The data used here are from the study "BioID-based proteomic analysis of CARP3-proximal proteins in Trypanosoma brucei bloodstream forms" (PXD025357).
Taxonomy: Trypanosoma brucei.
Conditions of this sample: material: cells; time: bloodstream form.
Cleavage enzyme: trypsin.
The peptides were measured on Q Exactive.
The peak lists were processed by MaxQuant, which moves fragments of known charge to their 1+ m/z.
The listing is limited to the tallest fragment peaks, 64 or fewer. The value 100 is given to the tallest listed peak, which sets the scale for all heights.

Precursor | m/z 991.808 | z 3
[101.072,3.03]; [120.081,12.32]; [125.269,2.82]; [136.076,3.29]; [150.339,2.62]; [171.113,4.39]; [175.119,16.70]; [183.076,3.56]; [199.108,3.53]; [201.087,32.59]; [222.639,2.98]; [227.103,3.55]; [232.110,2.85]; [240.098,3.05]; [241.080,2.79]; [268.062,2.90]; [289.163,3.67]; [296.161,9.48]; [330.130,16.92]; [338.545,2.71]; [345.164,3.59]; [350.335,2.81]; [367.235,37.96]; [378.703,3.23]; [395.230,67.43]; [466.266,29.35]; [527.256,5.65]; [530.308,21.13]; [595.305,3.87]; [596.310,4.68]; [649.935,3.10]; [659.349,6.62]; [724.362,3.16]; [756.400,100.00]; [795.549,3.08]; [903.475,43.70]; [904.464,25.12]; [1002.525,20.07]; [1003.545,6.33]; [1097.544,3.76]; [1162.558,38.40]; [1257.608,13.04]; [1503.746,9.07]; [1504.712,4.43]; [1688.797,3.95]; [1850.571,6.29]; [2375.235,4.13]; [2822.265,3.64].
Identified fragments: 756.400 [y7]; 395.230 [b4]; 903.475 [y8]; 1162.558 [y10]; 367.235 [a4]; 201.087 [int. AE]; 466.266 [b5]; 530.308 [y5]; 1002.525 [y9]; 330.130 [int. AEE]; 175.119 [y1]; 120.081 [imm F]; 296.161 [b3]; 1503.746 [y14]; 659.349 [y6]; 171.113 [int. VA]; 1688.797 [y16]; 595.305 [b6]; 289.163 [y2]; 183.076 [b2]; 227.103 [int. PE]; 199.108 [int. PE-CO]; 378.703 [y7++]; 724.362 [b7]; 101.072 [imm Q]
Suggested sequence: [Gln->pyro-Glu]-QALVAEEADEFVNAGGNLC[Carbamidomethyl]VFPEGALNR - firm
PTMs: cyclisation to pyroglutamate on the N-terminus and carbamidomethylation on C19; Calculated mass: 2972.3974 Da; Share of listed intensity explained: 81%; Backbone bonds with an ion: 16 of 27; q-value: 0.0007; Observed mass: 2972.402 Da; Order not fixed by the main ion series: Q1-A2, A8-V12, N13-A14, G15-L18, G24-L26